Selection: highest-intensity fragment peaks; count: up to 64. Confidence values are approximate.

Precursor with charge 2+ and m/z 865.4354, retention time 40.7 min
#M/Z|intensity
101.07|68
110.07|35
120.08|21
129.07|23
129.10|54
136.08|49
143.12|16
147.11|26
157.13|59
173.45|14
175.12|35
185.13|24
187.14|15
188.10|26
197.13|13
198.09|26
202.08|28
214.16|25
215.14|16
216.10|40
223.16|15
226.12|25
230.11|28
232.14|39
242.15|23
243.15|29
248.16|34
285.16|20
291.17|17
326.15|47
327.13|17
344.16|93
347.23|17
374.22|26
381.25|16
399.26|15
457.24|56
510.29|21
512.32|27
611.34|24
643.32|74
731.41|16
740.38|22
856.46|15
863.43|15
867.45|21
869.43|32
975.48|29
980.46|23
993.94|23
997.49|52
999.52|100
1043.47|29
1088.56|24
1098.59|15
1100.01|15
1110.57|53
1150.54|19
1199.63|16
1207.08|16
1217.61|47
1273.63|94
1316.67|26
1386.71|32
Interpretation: NTQIYIQEETYVTK
Match probability: 99%
Elemental formula: C77H120N18O27
Monoisotopic mass: 1728.8570 Da
Mass error: -0.5 ppm
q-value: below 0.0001
Neutral mass: 1728.856 Da
Order taken from the database: N1-T2
Matched peaks: 101.07 = imm Q, 129.10 = y1-H2O, 136.08 = imm Y, 147.11 = y1, 188.10 = a2, 198.09 = b2-H2O, 216.10 = b2, 248.16 = y2, 326.15 = b3-H2O, 327.13 = b3-NH3, 344.16 = b3, 347.23 = y3, 457.24 = b4, 510.29 = y4, 611.34 = y5, 740.38 = y6, 869.43 = y7, 980.46 = y8-NH3, 997.49 = y8, 1110.57 = y9, 1273.63 = y10, 1386.71 = y11

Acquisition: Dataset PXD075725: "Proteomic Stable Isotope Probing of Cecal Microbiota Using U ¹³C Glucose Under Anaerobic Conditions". Proteomic stable isotope probing was used to identify active members of mouse cecal microbiota that assimilate carbon from glucose. Cecal microbiota were incubated anaerobically in deoxygenated M9 medium with 100% U-13C glucose, and proteins were analysed by metaproteomics to measure 13C incorporation. Experimental condition: organism: mouse cecal microbiota; treatment: 100% U-13C glucose labelling; medium: deoxygenated M9 medium with 0.3 g/L sodium thioglycolate; setting: anaerobic incubation. The protein sample was treated with trypsin for digestion. MS instrument: Orbitrap Fusion Lumos | fragmentation: HCD.